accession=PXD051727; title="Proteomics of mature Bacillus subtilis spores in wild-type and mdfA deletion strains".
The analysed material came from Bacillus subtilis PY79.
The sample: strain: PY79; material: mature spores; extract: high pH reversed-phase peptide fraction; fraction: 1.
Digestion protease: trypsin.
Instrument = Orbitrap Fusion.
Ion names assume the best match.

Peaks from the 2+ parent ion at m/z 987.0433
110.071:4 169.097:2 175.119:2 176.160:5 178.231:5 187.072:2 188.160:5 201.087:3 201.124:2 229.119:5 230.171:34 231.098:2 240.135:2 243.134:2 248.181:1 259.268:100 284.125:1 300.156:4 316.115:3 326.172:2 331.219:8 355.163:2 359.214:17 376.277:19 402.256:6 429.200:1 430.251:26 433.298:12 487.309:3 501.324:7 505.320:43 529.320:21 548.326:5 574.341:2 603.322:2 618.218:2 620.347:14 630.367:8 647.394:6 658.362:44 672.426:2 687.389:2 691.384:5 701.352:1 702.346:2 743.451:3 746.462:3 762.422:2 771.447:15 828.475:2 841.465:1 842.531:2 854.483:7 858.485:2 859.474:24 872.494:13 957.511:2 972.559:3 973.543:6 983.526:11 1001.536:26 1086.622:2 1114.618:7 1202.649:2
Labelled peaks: PA internal (169.097), AN(deam) internal (187.072), VE-28 internal (201.124), VE internal (229.119), intact tag (230.171), TE internal (231.098), PAA internal (240.135), EI internal (243.134), AVE internal (300.156), AN(deam)E internal (316.115), a1 (331.219), PAAN(deam) internal (355.163), b1 (359.214), y1 (376.277), a2 (402.256), b2 (430.251), y2-18 (487.309), a3 (501.324), y2 (505.320), b3 (529.320), y3-17 (603.322), y3 (620.347), a4 (630.367), b4 (658.362), y4 (691.384), a5 (743.451), y5 (762.422), b5 (771.447), y6-18 (841.465), b6-18 (854.483), y6 (859.474), b6 (872.494), y7 (972.559), a7 (973.543), b7-18 (983.526), b7 (1001.536), a8 (1086.622), b8 (1114.618), y9 (1202.649)
Matches:
1. (tmt)-EAVEITEIPAAN(deam)EK(tmt) [very high]
Formula: C81[13C]8H147N17[15N]2O30
Theoretical neutral mass: 1972.0770 Da
Mass error: -2.5 ppm
Explained intensity: 70%
Bonds covered: 13 of 13
Species: Bacillus subtilis
Observed mass: 1972.072 Da
Residues the ladder does not order: none